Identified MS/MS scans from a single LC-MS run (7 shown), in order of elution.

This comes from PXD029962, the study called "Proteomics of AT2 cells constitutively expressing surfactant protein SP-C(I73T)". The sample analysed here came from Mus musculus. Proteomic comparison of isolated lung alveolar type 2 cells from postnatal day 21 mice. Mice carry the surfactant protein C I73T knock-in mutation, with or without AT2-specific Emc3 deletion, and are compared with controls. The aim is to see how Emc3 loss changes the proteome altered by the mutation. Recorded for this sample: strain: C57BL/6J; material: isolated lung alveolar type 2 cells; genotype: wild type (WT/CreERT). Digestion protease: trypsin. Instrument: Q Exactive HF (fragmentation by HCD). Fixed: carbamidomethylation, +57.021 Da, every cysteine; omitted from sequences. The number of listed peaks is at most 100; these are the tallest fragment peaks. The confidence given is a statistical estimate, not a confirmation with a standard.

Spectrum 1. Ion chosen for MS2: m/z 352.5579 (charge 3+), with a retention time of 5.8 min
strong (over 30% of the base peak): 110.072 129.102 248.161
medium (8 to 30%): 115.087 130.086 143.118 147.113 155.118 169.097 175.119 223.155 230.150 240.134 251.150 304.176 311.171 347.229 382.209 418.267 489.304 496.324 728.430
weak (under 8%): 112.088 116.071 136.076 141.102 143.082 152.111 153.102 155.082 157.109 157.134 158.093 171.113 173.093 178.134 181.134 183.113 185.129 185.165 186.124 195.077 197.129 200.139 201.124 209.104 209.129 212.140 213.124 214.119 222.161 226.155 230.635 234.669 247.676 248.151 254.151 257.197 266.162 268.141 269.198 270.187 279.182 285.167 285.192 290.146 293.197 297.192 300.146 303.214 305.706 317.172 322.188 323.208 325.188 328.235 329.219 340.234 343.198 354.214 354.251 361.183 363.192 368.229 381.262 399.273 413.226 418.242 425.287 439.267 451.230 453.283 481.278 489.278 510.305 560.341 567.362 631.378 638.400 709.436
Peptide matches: {"AKKPAAAAVTK": 0.99}
Fragment annotation:
y_2-NH3++ 116.07
y_1-H2O+ 129.10
y_1-NH3+ 130.09
y_1+ 147.11
b_2-NH3+ 183.11
b_2+ 200.14
y_4-NH3++ 201.12
internal AAA 214.12
y_2-H2O+ 230.15
internal PAA 240.13
y_2+ 248.16
internal KPA 297.19
internal PAAA 311.17
b_3+ 328.24
y_3-H2O+ 329.22
internal AAVT 343.20
y_3+ 347.23
internal KKP 354.25
internal KPAA 368.23
internal PAAAA 382.21
y_4+ 418.27
b_4+ 425.29
internal PAAAAV 481.28
y_5+ 489.30
b_5+ 496.32
y_6+ 560.34
b_6+ 567.36
y_7+ 631.38
b_7+ 638.40
b_8+ 709.44
y_8+ 728.43

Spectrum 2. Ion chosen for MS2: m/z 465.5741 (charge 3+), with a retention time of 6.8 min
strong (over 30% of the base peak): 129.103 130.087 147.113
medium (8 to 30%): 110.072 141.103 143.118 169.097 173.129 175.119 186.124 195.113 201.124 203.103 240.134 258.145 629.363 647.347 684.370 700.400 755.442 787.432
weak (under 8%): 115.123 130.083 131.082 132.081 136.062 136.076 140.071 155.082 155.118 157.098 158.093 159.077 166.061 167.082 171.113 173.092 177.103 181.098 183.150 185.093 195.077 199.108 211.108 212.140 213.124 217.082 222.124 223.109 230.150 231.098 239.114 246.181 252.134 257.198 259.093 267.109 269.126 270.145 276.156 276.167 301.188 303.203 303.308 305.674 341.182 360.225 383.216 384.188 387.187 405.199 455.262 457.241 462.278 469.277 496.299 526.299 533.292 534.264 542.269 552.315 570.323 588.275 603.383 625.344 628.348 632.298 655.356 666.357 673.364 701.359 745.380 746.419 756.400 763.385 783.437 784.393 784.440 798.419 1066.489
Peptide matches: {"KSLSSEETKEEK": 0.99}
Fragment annotation:
y_1-H2O+ 129.10
y_1-NH3+ 130.09
y_1+ 147.11
b_2-NH3+ 199.11
y_3++ 203.10
y_2-H2O+ 258.15
y_2+ 276.16
y_3-H2O+ 387.19
y_3+ 405.20
y_4+ 533.29
y_6-H2O+ 745.38
y_6+ 763.39
y_9+ 1066.49

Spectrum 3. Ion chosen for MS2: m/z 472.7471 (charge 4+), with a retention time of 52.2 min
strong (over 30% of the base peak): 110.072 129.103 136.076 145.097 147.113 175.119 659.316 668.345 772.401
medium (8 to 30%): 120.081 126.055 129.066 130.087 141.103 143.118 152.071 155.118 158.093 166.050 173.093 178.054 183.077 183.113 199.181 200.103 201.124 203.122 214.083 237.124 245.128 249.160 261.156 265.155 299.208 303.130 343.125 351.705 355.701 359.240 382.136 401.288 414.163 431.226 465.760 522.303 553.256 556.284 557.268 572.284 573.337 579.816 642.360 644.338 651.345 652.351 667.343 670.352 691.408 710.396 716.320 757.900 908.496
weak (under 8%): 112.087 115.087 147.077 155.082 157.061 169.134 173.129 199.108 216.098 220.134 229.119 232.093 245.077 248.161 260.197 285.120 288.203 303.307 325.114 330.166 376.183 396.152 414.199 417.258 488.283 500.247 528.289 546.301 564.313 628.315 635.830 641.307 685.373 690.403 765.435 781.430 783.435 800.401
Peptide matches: {"AQSSGAVEDILDRENKR": 0.99}
Fragment annotation:
Imm-R-NH3 112.09
y_1-NH3+ 158.09
y_1+ 175.12
b_2-NH3+ 183.08
b_2+ 200.10
y_5++ 351.71
b_5-NH3+ 414.16
y_3+ 417.26
y_7++ 465.76
y_8++ 522.30
y_4-H2O+ 528.29
y_4+ 546.30
y_9++ 579.82
y_10-NH3++ 635.83
y_10++ 644.34
y_5-NH3+ 685.37
y_13++ 757.90
y_6-NH3+ 800.40

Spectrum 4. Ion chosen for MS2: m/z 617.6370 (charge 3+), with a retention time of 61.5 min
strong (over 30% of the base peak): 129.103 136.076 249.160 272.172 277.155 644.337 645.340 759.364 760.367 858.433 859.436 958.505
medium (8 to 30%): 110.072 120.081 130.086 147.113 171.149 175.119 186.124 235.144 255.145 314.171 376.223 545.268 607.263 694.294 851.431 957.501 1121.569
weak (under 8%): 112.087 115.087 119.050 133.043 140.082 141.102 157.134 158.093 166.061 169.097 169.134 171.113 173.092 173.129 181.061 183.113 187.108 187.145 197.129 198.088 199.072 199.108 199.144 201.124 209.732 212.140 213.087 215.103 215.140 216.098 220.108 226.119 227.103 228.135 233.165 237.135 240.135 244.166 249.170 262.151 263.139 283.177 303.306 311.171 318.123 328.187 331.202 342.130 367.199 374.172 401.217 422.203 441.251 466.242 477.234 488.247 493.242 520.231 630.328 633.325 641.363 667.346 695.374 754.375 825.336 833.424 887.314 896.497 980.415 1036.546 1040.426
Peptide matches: {"QLNTAIAVSQMSSGQCR": 0.90}
Fragment annotation:
Imm-R-NH3 112.09
Imm-C(cam) 133.04
y_1-NH3+ 158.09
y_1+ 175.12
y_2-NH3+ 318.12
y_4+ 520.23
y_5+ 607.26
b_6+ 641.36
y_6+ 694.29
b_7-NH3+ 695.37
y_7+ 825.34
y_9+ 1040.43
Looks chimeric with: IYVVDVGSEPR (2+, m/z 617.33): y_2+ 272.17, b_2+ 277.16, b_3+ 376.22, y_3+ 401.22, y_4+ 488.25, y_5+ 545.27, y_6+ 644.34, y_7+ 759.36, y_8+ 858.43, y_9+ 957.50

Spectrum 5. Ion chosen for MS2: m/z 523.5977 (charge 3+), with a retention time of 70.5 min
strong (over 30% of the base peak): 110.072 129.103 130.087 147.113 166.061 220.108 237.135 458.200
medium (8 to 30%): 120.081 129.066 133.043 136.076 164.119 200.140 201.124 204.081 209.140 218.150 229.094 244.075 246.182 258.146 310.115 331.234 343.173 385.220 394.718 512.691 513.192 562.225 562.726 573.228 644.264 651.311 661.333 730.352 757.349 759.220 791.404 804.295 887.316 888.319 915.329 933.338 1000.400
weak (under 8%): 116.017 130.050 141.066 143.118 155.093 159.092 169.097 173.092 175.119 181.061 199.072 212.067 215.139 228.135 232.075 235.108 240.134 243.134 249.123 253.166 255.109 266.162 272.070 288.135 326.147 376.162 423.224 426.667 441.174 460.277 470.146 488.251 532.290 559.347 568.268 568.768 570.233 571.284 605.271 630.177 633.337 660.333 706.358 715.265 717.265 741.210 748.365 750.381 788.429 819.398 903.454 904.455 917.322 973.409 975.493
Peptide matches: {"LRDFESAVNNFEK": 0.99}
Fragment annotation:
Imm-F 120.08
y_1-H2O+ 129.10
y_1-NH3+ 130.09
y_1+ 147.11
b_2-NH3+ 253.17
y_2-H2O+ 258.15
b_3+ 385.22
y_3+ 423.22
b_4+ 532.29
a_5+ 633.34
y_5+ 651.31
b_5+ 661.33
b_6-H2O+ 730.35
b_6+ 748.37
y_6+ 750.38
a_7+ 791.40
b_7+ 819.40

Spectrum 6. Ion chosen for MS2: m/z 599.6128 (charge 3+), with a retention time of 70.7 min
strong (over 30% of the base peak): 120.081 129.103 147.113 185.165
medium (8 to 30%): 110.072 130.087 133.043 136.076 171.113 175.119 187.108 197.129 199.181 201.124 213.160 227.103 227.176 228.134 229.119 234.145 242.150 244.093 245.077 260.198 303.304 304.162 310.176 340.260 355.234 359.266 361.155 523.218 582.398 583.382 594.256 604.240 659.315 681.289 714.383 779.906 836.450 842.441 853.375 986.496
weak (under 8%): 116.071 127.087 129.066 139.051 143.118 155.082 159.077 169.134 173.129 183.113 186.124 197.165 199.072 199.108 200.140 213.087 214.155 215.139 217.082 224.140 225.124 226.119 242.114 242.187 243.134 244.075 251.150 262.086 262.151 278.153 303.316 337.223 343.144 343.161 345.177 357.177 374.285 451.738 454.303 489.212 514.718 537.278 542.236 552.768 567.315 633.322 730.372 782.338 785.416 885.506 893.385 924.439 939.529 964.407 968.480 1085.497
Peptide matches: {"CTVQDLVQATSACESK": 0.99}
Fragment annotation:
y_1-H2O+ 129.10
y_1-NH3+ 130.09
a_1+ 133.04
y_1+ 147.11
y_2+ 234.15
b_2-H2O+ 244.08
b_2+ 262.09
b_3-H2O+ 343.14
y_3-H2O+ 345.18
b_3+ 361.16
b_4+ 489.21
y_4+ 523.22
y_5+ 594.26
b_5+ 604.24
y_6+ 681.29
y_7+ 782.34
y_8+ 853.38
y_9-NH3+ 964.41

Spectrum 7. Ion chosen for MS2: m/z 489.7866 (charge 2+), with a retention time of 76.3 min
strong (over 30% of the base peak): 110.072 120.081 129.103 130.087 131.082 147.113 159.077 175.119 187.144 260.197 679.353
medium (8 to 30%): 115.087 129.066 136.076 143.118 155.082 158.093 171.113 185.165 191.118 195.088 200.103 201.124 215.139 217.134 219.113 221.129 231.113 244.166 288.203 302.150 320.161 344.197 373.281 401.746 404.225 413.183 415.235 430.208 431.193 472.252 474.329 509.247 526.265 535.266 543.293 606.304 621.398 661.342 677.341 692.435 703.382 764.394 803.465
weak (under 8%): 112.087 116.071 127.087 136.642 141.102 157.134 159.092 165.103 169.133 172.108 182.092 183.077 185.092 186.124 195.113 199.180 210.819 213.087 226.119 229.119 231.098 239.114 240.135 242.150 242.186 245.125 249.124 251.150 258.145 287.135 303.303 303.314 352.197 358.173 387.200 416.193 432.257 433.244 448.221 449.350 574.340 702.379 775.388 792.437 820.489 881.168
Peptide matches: {"SAQAFTLLK": 0.99}
Fragment annotation:
Imm-F 120.08
y_1-H2O+ 129.10
y_1-NH3+ 130.09
a_2+ 131.08
y_1+ 147.11
b_2+ 159.08
y_2-H2O+ 242.19
y_2+ 260.20
b_3+ 287.14
internal AFT-H2O 302.15
internal AFT 320.16
b_4+ 358.17
y_3+ 373.28
y_7-H2O++ 401.75
internal AFTL 433.24
internal QAFT 448.22
y_4+ 474.33
y_5+ 621.40
y_6+ 692.44
y_7-NH3+ 803.47
y_7+ 820.49